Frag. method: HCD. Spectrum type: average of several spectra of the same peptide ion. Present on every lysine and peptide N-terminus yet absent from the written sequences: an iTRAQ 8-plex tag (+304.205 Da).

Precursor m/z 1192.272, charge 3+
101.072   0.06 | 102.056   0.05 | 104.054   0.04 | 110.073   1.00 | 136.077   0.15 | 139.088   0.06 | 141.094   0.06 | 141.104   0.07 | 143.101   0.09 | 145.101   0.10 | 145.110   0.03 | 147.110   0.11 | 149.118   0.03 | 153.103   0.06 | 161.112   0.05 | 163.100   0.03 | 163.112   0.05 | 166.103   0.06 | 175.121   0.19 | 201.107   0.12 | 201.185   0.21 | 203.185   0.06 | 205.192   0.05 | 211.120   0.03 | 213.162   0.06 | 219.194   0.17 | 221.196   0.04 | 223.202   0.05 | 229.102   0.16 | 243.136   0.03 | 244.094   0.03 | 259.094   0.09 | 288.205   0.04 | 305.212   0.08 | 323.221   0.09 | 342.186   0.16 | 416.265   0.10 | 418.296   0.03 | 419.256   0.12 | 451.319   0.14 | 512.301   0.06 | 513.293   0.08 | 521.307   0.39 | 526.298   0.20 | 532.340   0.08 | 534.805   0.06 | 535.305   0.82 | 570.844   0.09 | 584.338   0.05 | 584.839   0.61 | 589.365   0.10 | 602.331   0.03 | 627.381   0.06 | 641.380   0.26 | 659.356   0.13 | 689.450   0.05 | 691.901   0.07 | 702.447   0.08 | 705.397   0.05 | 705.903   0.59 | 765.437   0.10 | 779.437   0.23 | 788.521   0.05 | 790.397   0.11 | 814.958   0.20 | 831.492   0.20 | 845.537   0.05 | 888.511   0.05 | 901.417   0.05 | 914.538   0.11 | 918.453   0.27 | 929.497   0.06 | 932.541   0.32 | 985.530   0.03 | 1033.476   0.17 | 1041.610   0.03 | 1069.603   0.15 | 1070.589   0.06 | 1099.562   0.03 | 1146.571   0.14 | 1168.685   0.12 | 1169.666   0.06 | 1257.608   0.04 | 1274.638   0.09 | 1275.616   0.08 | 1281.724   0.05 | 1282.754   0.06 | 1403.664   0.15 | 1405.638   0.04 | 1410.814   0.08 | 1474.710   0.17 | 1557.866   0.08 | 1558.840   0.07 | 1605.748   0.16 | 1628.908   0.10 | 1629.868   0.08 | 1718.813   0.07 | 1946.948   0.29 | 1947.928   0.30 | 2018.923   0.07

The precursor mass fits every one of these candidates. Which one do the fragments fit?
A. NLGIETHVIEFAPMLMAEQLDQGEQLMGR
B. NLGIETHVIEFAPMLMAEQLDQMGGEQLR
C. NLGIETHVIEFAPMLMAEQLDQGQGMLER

NLGIETHVIEFAPMLMAEQLDQMGGEQLR (B).

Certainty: 99%
Labelled peaks:
110.07	imm H
535.31	b7++
584.84	b8++
705.90	b10++
932.54	b6+
1947.93	y17+ iso1
1946.95	y17+
918.45	y8+
641.38	b9++
779.44	b11++
526.30	b7-H2O++
831.49	b5+
814.96	b12++
175.12	y1+
1474.71	y13+
1033.48	y9+
229.10	PM internal
342.19	PML internal
1605.75	y14+
1403.66	y12+
1069.60	b7+
1146.57	y10+
659.36	y6+
419.26	b1+
201.11	PM-CO internal
1168.69	b8+
914.54	b6-H2O+
790.40	y7+
1628.91	b12+
416.27	y3+
589.37	b3+
1274.64	y11+
1410.81	b10+
305.21	cleaved tag
1557.87	b11+
702.45	b4+
532.34	b2+
1718.81	y15+
213.16	VI internal
101.07	imm Q
1070.59	b7+ iso1
102.06	imm E
901.42	y8-NH3+
288.21	y2+
104.05	imm M
1257.61	y11-NH3+
1041.61	a7+
602.33	y5+
244.09	DQ internal
243.14	IE internal